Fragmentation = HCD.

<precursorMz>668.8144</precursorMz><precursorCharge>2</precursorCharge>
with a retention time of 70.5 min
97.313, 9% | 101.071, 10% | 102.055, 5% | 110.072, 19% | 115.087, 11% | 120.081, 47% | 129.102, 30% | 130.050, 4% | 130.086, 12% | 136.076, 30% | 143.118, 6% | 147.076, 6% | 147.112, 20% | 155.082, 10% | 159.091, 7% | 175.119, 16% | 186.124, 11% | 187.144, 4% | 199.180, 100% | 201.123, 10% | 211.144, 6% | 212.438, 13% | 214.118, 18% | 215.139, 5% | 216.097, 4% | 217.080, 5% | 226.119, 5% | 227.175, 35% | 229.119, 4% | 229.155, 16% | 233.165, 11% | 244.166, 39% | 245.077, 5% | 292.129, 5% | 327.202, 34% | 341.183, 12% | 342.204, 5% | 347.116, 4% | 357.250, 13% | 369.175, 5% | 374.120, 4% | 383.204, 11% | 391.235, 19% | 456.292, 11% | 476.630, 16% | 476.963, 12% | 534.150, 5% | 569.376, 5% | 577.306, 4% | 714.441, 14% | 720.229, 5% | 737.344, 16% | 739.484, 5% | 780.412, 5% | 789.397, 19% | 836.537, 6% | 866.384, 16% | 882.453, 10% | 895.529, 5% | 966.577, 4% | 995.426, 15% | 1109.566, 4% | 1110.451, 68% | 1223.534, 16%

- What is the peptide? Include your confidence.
  LLDEEC[+57.0215]WFPK
Certainty: confident

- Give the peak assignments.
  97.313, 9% none | 101.071, 10% none | 102.055, 5% imm(E) | 110.072, 19% none | 115.087, 11% none | 120.081, 47% imm(F) | 129.102, 30% y1-H2O | 130.050, 4% none | 130.086, 12% y1-NH3 | 136.076, 30% none | 143.118, 6% none | 147.076, 6% none | 147.112, 20% y1 | 155.082, 10% none | 159.091, 7% imm(W) | 175.119, 16% none | 186.124, 11% none | 187.144, 4% none | 199.180, 100% a2 | 201.123, 10% int. LD-CO | 211.144, 6% none | 212.438, 13% none | 214.118, 18% none | 215.139, 5% none | 216.097, 4% none | 217.080, 5% int. DE-CO | 226.119, 5% none | 227.175, 35% b2 | 229.119, 4% int. LD | 229.155, 16% none | 233.165, 11% none | 244.166, 39% y2 | 245.077, 5% int. DE | 292.129, 5% none | 327.202, 34% none | 341.183, 12% none | 342.204, 5% b3 | 347.116, 4% int. C[+57.0215]W | 357.250, 13% none | 369.175, 5% y5(2+) | 374.120, 4% int. DEE | 383.204, 11% none | 391.235, 19% y3 | 456.292, 11% none | 476.630, 16% none | 476.963, 12% none | 534.150, 5% int. DEEC[+57.0215] | 569.376, 5% none | 577.306, 4% y4 | 714.441, 14% none | 720.229, 5% none | 737.344, 16% y5 | 739.484, 5% none | 780.412, 5% none | 789.397, 19% none | 836.537, 6% none | 866.384, 16% y6 | 882.453, 10% none | 895.529, 5% none | 966.577, 4% none | 995.426, 15% y7 | 1109.566, 4% none | 1110.451, 68% y8 | 1223.534, 16% y9

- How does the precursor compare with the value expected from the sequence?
  m/z (calc) = 668.8157; error = -2.0 ppm.

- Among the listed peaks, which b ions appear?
  b2 and b3.

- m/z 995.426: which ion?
  The signal at m/z 995.426 is annotated y7: the last 7 residues (EECWFPK), charge 1+.

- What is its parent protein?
  Myosin-10 (MYH10, P35580), residues 534 to 543; the same sequence is also encoded elsewhere (other genes: 3).